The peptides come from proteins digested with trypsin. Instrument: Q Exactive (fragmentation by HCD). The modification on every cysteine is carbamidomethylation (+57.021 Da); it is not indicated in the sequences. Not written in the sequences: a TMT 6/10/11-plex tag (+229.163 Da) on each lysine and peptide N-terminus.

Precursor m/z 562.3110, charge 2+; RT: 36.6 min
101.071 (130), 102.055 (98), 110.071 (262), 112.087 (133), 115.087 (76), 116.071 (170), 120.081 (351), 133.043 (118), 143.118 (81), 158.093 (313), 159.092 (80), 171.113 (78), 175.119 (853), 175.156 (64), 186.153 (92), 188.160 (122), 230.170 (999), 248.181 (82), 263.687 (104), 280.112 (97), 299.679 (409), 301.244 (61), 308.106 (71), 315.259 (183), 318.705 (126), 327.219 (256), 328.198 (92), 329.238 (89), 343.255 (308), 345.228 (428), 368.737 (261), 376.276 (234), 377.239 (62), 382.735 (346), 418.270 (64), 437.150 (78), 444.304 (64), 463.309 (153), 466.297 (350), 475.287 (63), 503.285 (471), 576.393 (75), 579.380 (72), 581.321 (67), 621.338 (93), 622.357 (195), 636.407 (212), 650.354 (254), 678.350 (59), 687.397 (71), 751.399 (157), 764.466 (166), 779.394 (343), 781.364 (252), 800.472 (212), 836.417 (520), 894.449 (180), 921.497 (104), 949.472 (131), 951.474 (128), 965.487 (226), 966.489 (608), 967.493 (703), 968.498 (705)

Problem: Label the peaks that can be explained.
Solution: tag ion = 230.170 | y1 = 175.119 | b5 = 836.417 | b2 = 503.285 | y3 = 345.228 | Imm-F = 120.081 | b4 = 779.394 | y1-NH3 = 158.093 | b1 = 343.255 | b3 = 650.354 | y6 = 781.364 | a3 = 622.357 | a1 = 315.259 | a4 = 751.399 | Imm-R-NH3 = 112.087 | Imm-C(cam) = 133.043 | Imm-E = 102.055 | y5 = 621.338 | y3-NH3 = 328.198 | CFE internal = 437.150 | a2 = 475.287

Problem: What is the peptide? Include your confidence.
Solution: LCFEGLR
Match probability: 99%

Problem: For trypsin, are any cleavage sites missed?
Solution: Zero missed sites.

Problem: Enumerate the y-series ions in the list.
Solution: y1, y3, y5 and y6.

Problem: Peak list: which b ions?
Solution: b1, b2, b3, b4 and b5.

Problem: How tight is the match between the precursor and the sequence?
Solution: The expected m/z is 562.3102, making the error +1.4 ppm.